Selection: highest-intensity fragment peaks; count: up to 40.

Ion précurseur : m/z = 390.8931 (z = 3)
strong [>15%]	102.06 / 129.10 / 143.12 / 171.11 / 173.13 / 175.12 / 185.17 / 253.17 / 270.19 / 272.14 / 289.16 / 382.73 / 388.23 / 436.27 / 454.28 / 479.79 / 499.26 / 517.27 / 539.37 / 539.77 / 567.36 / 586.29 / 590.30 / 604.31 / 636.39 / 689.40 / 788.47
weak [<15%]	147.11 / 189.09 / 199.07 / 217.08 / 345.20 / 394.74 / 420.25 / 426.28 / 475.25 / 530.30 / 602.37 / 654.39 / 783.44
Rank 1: LRPSLSEVNR
Certainty: 99%
Calculated monoisotopic mass: 1169.6517 Da | Organism: Acididesulfobacillus acetoxydans | Measured neutral mass: 1169.657 Da
Marked peaks: y1 175.12 | y2 289.16 | y3 388.23 | y4 517.27 | y5 604.31 | b2 270.19 | b4 454.28 | b5 567.36 | b6 654.39 | b7 783.44 | y2-NH3 272.14 | y4-H2O 499.26 | y5-H2O 586.29 | b2-NH3 253.17 | b4-H2O 436.27 | b6-H2O 636.39 | a4 426.28 | a5 539.37 | int(SE-CO) 189.09 | int(SE-H2O) 199.07 | int(SE) 217.08 | immonium E 102.06

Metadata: The sample analysed here came from Acididesulfobacillus acetoxydans. Cells sonicated, proteins reduced, alkylated, captured by protein aggregation capture, trypsin digested, C8 cleanup; nanoLC EASY-nLC1000 C18 50 min gradient, Orbitrap Exploris 480 DDA, MaxQuant LFQ. Recorded for this sample: strain: DSM 29876; material: cells; medium: anoxic basal medium with glycerol and yeast extract; time: mid-exponential phase; treatment: sulfate as electron acceptor (20 mM sulfate). The digest was prepared with trypsin. Instrument = Orbitrap Exploris 480; fragmentation = HCD.